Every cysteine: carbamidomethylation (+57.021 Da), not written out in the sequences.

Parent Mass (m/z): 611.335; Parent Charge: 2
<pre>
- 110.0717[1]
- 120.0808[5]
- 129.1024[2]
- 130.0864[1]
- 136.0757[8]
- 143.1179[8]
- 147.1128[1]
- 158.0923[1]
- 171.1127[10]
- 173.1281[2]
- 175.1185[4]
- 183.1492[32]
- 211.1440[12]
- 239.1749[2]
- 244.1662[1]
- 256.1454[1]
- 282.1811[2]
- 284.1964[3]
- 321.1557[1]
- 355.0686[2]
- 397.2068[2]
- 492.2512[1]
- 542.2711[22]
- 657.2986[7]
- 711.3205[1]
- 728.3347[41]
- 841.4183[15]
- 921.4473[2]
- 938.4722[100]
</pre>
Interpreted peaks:
175.1185,y1
542.2711,y4
657.2986,y5
728.3347,y6
841.4183,y7
938.4722,y8
171.1127,b2
284.1964,b3
158.0923,y1-NH3
321.1557,y2-NH3
921.4473,y8-NH3
143.1179,a2
183.1492,internal IP-CO
211.1440,internal IP
282.1811,internal PIA
397.2068,internal PIAD
120.0808,imm. F
136.0757,imm. Y
Suggested sequence: GLIPIADGFYR (0.99)
Modifications: none
Chemical formula: C58H88N14O15
Calculated mass: 1220.6554 Da
Share of listed intensity explained: 94%
From protein: Protein tweety homolog (ttyh1, F1QZT2)
Location: 214-224
Species: Danio rerio
Precursor neutral mass: 1220.655 Da

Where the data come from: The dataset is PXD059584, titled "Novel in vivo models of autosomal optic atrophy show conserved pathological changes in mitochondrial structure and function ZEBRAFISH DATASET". Species: Danio rerio. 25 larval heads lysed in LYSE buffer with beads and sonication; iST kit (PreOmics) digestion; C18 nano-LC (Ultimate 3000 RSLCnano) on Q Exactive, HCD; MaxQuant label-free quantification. The sample: material: larval heads. Protein cleavage by trypsin. The measurements were made on Q Exactive. Fragment peaks have been charge-reduced to 1+ wherever their charge could be determined.